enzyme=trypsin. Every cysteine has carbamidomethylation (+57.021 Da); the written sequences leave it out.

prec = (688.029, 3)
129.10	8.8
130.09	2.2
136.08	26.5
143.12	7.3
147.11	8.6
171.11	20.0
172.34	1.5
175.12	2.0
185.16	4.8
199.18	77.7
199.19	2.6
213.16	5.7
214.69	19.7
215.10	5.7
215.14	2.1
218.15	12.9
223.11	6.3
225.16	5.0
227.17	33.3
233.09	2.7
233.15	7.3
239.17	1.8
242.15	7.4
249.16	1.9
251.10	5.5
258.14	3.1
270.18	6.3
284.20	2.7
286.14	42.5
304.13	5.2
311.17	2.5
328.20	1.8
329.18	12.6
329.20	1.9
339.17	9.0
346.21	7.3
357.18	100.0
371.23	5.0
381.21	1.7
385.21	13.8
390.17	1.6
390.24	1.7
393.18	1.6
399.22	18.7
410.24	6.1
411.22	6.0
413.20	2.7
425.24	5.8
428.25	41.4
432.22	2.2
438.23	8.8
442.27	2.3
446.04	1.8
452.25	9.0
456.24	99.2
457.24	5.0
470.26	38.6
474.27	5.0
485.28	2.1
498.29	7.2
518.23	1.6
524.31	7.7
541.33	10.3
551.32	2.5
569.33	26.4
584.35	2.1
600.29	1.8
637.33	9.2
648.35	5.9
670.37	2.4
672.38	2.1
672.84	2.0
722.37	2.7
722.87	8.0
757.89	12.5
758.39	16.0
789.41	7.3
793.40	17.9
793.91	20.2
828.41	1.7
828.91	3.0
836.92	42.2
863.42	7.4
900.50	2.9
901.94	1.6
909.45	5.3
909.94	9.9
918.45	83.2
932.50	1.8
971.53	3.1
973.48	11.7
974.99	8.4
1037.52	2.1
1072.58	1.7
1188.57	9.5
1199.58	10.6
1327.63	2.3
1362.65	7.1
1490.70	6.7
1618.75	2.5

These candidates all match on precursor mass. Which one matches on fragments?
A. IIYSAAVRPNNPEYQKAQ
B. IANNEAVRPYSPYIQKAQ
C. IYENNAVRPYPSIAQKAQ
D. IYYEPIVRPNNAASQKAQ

Final answer: A, IIYSAAVRPNNPEYQKAQ.

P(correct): 99%
Fragment matches: 346.21 = y3, 474.27 = y4, 637.33 = y5, 863.42 = y7, 432.22 = y7(2+), 1188.57 = y10, 672.84 = y11(2+), 722.37 = y12(2+), 757.89 = y13(2+), 793.40 = y14(2+), 836.92 = y15(2+), 918.45 = y16(2+), 974.99 = y17(2+), 227.17 = b2, 390.24 = b3, 328.20 = y3-H2O, 329.18 = y3-NH3, 457.24 = y4-NH3, 1327.63 = y11-NH3, 828.41 = y15-NH3(2+), 909.45 = y16-H2O(2+), 909.94 = y16-NH3(2+), 199.18 = a2, 242.15 = internal-AAV, 390.17 = internal-PEY, 393.18 = internal-YSAA, 136.08 = imm Y, 758.39 = y13(2+)+i, 793.91 = y14(2+)+i, 828.91 = y15-NH3(2+)+i